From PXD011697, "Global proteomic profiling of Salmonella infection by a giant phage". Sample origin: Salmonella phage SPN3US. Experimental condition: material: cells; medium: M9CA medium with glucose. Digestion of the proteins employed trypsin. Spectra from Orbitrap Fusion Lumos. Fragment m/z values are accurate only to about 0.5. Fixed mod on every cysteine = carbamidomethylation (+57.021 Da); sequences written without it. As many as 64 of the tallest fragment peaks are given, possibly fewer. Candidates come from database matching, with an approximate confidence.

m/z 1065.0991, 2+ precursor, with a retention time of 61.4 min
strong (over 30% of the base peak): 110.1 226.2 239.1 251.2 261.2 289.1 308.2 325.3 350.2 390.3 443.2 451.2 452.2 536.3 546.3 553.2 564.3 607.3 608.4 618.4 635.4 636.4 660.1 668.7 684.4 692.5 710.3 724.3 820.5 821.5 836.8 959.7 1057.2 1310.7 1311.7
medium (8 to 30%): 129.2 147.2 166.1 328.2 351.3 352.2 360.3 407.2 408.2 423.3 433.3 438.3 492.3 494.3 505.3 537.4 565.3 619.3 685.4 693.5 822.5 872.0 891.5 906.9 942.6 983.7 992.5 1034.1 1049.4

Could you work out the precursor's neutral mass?
Computed: 2128.184 Da. Method: (m/z − 1.00728) × 2.

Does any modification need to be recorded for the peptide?
Negative.

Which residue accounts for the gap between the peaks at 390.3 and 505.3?
It works out to 115.0, which fits aspartate (D) (residue mass 115.0).

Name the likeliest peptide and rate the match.
VLHTLAGKPMVQHVIDAATK (prob. 0.99)

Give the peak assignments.
| m/z | ion |
|---|---|
| 147.2 | y(1) |
| 390.3 | y(4) |
| 505.3 | y(5) |
| 618.4 | y(6) |
| 350.2 | b(3) |
| 451.2 | b(4) |
| 564.3 | b(5) |
| 635.4 | b(6) |
| 692.5 | b(7) |
| 820.5 | b(8) |
| 129.2 | y(1)-18 |
| 433.3 | b(4)-18 |
| 546.3 | b(5)-18 |
| 423.3 | a(4) |
| 110.1 | imm H |
| 351.3 | b(3) 13C |
| 565.3 | b(5) 13C |
| 619.3 | y(6) 13C |

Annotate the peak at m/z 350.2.
m/z 350.2 is b(3): the first 3 residues (VLH), charge 1+.

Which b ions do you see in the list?
b3, b4, b5, b6, b7 and b8.

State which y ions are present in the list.
y1, y4, y5 and y6.